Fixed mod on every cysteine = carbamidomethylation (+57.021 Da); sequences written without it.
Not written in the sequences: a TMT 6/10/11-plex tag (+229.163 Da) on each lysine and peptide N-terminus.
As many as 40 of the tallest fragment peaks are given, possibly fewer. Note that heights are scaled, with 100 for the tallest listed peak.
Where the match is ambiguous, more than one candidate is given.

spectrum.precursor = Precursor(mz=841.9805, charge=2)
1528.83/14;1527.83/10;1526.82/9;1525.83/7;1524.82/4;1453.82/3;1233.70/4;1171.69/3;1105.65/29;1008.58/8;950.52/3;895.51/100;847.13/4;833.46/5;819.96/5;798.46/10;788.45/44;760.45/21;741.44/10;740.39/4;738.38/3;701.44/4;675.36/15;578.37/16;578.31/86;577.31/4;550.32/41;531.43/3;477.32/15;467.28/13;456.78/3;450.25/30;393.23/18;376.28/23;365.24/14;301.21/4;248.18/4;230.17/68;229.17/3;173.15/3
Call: YGQPLPGYTTK [99%]
Elemental formula: C73[13C]8H125N15[15N]2O21 | Calculated mass: 1681.9445 Da | Mass error: +1.2 ppm | Backbone bonds with an ion: 10 of 10 | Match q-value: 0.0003 | Protein match: Insulin-like growth factor-binding protein 3 (IGFBP3, P17936) | Position in protein: 268-278 | Protein's organism: Homo sapiens | Precursor neutral mass: 1681.946 Da | Residues whose order the peaks leave open: none
Annotated peaks: 376.28 y1+, 477.32 y2+, 578.37 y3+, 741.44 y4+, 798.46 y5+, 895.51 y6+, 1008.58 y7+, 1105.65 y8+, 1233.70 y9+, 393.23 b1+, 450.25 b2+, 578.31 b3+, 675.36 b4+, 788.45 b5+, 365.24 a1+, 550.32 a3+, 760.45 a5+, 833.46 precursor-NH3++, 230.17 cleaved tag

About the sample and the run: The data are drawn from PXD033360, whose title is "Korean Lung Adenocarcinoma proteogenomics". The sample was sourced from Homo sapiens. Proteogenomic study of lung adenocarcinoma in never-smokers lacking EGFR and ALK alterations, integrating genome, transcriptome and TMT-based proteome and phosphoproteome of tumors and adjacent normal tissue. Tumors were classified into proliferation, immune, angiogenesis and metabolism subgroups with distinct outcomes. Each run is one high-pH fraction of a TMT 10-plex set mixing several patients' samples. Sample details: material: lung tissue; clinical group: never-smoker lung adenocarcinoma without EGFR or ALK alteration; extract: tryptic peptides, high-pH reversed-phase fraction, global proteome; fraction: 11. The protein sample was treated with trypsin for digestion. Which instrument and fragmentation? Q Exactive and HCD.